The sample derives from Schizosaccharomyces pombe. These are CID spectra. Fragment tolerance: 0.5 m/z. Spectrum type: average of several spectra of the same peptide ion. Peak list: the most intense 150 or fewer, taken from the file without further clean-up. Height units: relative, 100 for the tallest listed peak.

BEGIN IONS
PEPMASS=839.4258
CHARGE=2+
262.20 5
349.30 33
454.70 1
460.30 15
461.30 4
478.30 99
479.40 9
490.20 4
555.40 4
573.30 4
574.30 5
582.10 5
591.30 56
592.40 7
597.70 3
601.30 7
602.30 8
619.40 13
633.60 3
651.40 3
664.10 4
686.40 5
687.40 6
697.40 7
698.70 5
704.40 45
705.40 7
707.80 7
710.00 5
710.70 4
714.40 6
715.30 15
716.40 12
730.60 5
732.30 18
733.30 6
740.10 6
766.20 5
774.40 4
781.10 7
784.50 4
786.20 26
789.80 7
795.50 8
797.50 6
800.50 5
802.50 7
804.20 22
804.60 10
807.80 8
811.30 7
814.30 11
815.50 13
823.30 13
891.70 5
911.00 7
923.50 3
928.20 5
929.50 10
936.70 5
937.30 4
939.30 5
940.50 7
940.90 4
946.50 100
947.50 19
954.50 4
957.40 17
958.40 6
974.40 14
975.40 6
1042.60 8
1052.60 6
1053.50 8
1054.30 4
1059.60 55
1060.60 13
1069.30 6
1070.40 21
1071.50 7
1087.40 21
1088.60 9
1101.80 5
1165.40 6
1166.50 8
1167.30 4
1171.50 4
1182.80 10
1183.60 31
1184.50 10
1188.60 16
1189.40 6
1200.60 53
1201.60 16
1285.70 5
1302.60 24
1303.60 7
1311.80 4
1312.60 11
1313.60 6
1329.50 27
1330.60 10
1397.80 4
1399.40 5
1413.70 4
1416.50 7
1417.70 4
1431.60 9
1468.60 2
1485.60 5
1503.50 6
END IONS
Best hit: VFENEINQLIESSR 99%
Mods: none; Monoisotopic mass: 1676.8370 Da; Cleavages seen: 10 of 13; Protein match: Putative leucine--tRNA ligase, cytoplasmic (lrs1, Q10490); Location: 816-829; Residues the ladder does not order: V1-F2, N7-Q8, S13-R14
Explained peaks: 262.20 = y2 | 349.30 = y3 | 460.30 = y4-H2O | 461.30 = y4-H2O isotope | 478.30 = y4 | 479.40 = y4 isotope | 490.20 = b4 | 573.30 = y5-H2O | 574.30 = y5-NH3 | 591.30 = y5 | 592.40 = y5 isotope | 601.30 = b5-H2O | 602.30 = b5-NH3 | 619.40 = b5 | 686.40 = y6-H2O | 687.40 = y6-NH3 | 704.40 = y6 | 705.40 = y6 isotope | 714.40 = b6-H2O | 715.30 = b6-NH3 | 732.30 = b6 | 733.30 = b6 isotope | 815.50 = y7-NH3 | 929.50 = y8-NH3 | 946.50 = y8 | 947.50 = y8 isotope | 957.40 = b8-NH3 | 958.40 = b8-NH3 isotope | 974.40 = b8 | 975.40 = b8 isotope | 1042.60 = y9-NH3 | 1059.60 = y9 | 1060.60 = y9 isotope | 1087.40 = b9 | 1088.60 = b9 isotope | 1183.60 = b10-NH3 | 1184.50 = b10-NH3 isotope | 1188.60 = y10 | 1189.40 = y10 isotope | 1200.60 = b10 | 1201.60 = b10 isotope | 1285.70 = y11-NH3 | 1302.60 = y11 | 1303.60 = y11 isotope | 1312.60 = b11-NH3 | 1313.60 = b11-NH3 isotope | 1413.70 = y12-H2O | 1431.60 = y12